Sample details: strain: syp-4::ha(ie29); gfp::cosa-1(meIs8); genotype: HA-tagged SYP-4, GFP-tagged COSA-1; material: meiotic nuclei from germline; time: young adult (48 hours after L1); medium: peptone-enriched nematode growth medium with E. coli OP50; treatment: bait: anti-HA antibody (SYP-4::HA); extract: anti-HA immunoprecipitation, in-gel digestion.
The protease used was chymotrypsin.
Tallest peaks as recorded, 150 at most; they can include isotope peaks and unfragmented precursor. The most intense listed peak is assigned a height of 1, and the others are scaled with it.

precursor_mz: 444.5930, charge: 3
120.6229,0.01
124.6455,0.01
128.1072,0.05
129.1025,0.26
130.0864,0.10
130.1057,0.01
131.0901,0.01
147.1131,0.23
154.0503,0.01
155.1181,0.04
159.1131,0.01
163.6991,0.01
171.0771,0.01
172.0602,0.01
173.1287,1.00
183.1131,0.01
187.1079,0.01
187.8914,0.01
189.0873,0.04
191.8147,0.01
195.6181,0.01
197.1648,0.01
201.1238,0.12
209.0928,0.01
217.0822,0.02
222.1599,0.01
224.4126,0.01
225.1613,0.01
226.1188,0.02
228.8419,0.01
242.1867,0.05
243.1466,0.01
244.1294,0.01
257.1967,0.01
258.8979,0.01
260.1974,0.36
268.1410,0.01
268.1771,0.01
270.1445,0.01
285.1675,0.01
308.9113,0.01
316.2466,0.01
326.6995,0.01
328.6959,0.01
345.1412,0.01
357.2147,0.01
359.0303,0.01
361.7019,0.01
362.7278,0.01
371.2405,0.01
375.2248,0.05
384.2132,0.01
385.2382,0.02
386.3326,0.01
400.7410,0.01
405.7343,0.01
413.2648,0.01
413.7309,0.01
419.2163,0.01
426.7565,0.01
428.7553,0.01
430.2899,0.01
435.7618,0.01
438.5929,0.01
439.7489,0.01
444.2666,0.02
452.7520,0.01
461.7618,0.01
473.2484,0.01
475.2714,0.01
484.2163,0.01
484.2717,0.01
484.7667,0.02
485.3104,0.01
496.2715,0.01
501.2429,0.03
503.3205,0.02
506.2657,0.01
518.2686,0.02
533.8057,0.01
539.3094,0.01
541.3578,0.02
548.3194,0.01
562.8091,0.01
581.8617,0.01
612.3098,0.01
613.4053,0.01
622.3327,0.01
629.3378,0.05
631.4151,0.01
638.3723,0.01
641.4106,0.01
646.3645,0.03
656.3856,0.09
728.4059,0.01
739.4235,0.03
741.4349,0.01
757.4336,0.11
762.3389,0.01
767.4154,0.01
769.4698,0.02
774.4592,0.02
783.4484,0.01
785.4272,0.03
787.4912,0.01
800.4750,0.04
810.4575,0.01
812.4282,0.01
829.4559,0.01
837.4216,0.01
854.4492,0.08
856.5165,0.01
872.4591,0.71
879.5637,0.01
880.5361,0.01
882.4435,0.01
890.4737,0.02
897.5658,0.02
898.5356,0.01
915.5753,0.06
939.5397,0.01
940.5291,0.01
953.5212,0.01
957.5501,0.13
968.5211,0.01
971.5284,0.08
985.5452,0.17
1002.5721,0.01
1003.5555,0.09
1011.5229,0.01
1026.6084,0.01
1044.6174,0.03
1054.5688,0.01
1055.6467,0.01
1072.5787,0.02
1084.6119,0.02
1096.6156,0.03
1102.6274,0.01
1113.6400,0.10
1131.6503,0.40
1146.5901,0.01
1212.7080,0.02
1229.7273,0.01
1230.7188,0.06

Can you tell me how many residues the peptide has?
11 residues long.

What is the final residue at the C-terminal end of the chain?
Lysine (K).

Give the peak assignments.
y1 +K (147.11) | y2 +I (260.20) | y3 +D (375.22) | y4 +K (503.32) | y5 +K (631.42) | y7 +QR (915.58) | y8 +E (1044.62) | y9 +S (1131.65) | y10 +V (1230.72) | b2 +TV (201.12) | b7 (829.46) | b8 +K (957.55) | b9 +D (1072.58) | y1-H2O (129.10) | y1-NH3 (130.09) | y2-H2O (242.19) | y3-H2O (357.21) | y4-H2O (485.31) | y5-H2O (613.41) | y7-H2O (897.57) | y8-H2O (1026.61) | y9-H2O (1113.64) | y10-H2O (1212.71) | b2-H2O (183.11) | b3-H2O (270.14) | b7-NH3 (812.43) | b8-H2O (939.54) | b8-NH3 (940.53) | b9-H2O (1054.57) | a2 (173.13) | precursor-H2O+++ (438.59) | internal VS-CO (159.11) | internal VS (187.11) | internal SE-CO (189.09) | internal SE (217.08) | internal KD (244.13) | internal KK (257.20) | internal QR (285.17) | internal SEQ (345.14) | internal QRK (413.26) | internal SEQR (501.24) | internal QRKK (541.36) | y1-H2O iso1 (130.11) | y1-NH3 iso1 (131.09)

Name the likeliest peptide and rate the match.
TVSEQRKKDIK
Conf.: firm, 99%

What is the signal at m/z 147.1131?
The ion observed at m/z 147.1131 is y1. It represents the last residue (K), charge 1+.

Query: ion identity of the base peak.
The identity of the m/z 173.1287 peak is a2: the first 2 residues (TV), charge 1+, minus CO.